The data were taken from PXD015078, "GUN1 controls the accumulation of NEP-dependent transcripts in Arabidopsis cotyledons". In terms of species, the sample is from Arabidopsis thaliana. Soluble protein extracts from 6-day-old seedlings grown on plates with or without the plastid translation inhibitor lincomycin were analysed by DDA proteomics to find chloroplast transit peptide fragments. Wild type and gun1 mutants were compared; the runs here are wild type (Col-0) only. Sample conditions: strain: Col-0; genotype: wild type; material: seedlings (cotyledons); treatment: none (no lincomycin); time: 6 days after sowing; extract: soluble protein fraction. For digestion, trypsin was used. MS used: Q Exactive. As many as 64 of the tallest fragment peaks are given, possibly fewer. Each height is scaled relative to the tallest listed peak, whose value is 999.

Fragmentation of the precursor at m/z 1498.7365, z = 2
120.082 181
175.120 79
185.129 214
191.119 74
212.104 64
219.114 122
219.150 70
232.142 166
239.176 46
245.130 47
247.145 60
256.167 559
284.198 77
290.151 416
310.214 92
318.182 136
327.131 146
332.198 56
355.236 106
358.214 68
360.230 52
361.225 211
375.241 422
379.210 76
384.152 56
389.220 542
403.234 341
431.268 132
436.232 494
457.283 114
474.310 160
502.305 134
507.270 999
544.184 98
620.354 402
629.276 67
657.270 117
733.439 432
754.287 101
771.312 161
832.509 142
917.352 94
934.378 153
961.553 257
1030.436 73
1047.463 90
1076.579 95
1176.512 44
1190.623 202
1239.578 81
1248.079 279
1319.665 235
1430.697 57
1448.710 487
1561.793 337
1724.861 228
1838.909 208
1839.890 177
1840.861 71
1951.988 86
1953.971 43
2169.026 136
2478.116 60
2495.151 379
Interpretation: IAAFVPNDGC(cam)LNYIEENDEVLIAGFGR, probability 99%
Mods: carbamidomethylation on C10; Chemical formula: C133H202N34O43S; Theoretical neutral mass: 2995.4386 Da; Precursor mass error: +6.6 ppm; Bond coverage: 22 of 26; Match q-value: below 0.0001; Observed mass: 2995.458 Da
Annotation:
120.082  Imm-F
175.120  y1
185.129  b2
191.119  int. AF-CO
212.104  int. PN
219.114  int. AF
219.150  int. FV-CO
232.142  y2
247.145  int. FV
256.167  b3
290.151  int. AAF
318.182  int. AFV
327.131  int. PND
355.236  int. LIAG
375.241  a4
379.210  y3
384.152  int. PNDG
389.220  int. AAFV
403.234  b4
436.232  y4
474.310  a5
502.305  b5
507.270  y5
544.184  int. PNDGC(cam)
620.354  y6
657.270  int. PNDGC(cam)L
733.439  y7
832.509  y8
961.553  y9
1076.579  y10
1190.623  y11
1239.578  y22-NH3++
1248.079  y22++
1319.665  y12
1430.697  y13-H2O
1448.710  y13
1561.793  y14
1724.861  y15
1838.909  y16
1951.988  y17
2169.026  y19
2478.116  y22-NH3
2495.151  y22